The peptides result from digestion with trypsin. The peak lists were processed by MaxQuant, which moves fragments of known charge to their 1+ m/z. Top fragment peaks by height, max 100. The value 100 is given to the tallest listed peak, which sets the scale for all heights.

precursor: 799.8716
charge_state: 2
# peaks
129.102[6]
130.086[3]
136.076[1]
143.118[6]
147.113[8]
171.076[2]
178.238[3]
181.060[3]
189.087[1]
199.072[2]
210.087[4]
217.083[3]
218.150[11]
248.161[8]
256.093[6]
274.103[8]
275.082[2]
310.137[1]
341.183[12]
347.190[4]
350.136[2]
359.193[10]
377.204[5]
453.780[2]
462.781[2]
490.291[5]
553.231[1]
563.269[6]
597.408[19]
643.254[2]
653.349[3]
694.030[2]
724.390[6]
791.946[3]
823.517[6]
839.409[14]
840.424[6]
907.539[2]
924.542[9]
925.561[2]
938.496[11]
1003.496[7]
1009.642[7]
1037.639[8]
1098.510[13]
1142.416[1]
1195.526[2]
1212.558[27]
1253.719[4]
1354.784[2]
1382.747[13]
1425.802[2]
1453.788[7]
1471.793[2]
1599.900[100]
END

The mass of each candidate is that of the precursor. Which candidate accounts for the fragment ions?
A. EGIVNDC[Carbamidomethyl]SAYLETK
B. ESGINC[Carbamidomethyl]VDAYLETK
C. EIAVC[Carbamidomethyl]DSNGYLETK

ESGINC[Carbamidomethyl]VDAYLETK, listed as B.

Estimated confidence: 99%
Peaks accounted for:
m/z 129.10: y1-H2O
m/z 130.09: y1-NH3
m/z 136.08: imm. Y
m/z 147.11: y1
m/z 189.09: a2
m/z 199.07: b2-H2O
m/z 217.08: b2
m/z 248.16: y2
m/z 256.09: b3-H2O
m/z 274.10: b3
m/z 350.14: internal DAY
m/z 359.19: y3-H2O
m/z 377.20: y3
m/z 490.29: y4
m/z 643.25: b6-H2O
m/z 653.35: y5
m/z 724.39: y6
m/z 839.41: y7
m/z 938.50: y8
m/z 1098.51: y9
m/z 1195.53: y10-NH3
m/z 1212.56: y10